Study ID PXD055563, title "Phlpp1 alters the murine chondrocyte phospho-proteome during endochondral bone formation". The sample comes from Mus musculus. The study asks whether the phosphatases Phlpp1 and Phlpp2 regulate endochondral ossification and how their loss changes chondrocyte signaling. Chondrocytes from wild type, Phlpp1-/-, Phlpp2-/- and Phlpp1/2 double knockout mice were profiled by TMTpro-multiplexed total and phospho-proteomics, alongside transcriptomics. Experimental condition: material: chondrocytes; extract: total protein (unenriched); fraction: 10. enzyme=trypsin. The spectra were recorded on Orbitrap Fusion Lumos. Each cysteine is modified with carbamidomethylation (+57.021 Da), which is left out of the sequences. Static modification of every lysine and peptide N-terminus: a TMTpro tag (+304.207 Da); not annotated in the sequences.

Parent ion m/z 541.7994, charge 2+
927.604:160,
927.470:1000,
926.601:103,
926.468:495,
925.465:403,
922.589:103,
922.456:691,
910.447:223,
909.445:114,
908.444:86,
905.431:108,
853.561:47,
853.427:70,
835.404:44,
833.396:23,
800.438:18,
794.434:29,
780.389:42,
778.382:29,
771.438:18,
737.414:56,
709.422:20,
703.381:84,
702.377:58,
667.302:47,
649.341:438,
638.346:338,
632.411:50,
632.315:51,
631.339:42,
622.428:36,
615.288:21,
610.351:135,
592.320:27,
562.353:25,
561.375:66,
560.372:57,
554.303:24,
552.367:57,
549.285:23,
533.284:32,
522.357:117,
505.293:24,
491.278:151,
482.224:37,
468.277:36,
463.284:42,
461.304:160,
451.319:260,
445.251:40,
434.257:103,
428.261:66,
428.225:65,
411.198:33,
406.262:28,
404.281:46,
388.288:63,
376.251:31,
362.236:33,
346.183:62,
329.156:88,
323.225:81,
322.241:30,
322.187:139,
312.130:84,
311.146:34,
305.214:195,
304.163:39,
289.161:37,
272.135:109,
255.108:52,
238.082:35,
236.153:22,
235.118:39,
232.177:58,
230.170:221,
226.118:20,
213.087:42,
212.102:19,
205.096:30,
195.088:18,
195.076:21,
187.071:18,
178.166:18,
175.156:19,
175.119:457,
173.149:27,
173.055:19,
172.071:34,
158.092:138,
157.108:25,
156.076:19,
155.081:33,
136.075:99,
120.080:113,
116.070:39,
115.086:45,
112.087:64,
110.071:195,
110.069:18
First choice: EGFVGNR
How sure: confident
Formula: C41[13C]7H76N12[15N]2O14
Explained intensity: 30%
Source protein: Laminin subunit gamma-1 (Lamc1, P02468)
Residues: 1003-1009
Protein's organism: Mus musculus
Order not shown by the fragments: none
Annotation: 112.087 imm R-NH3 | 120.080 imm F | 157.108 y1-H2O+ | 158.092 y1-NH3+ | 175.119 y1+ | 272.135 y2-NH3+ | 289.161 y2+ | 304.163 int(GFV) | 305.214 whole tag | 329.156 y3-NH3+ | 346.183 y3+ | 406.262 a1+ | 428.225 y4-NH3+ | 434.257 b1+ | 445.251 y4+ | 463.284 a2+ | 491.278 b2+ | 533.284 prec-NH3++ | 592.320 y5+ | 610.351 a3+ | 632.315 y6-NH3+ | 638.346 b3+ | 649.341 y6+ | 709.422 a4+ | 737.414 b4+ | 794.434 b5+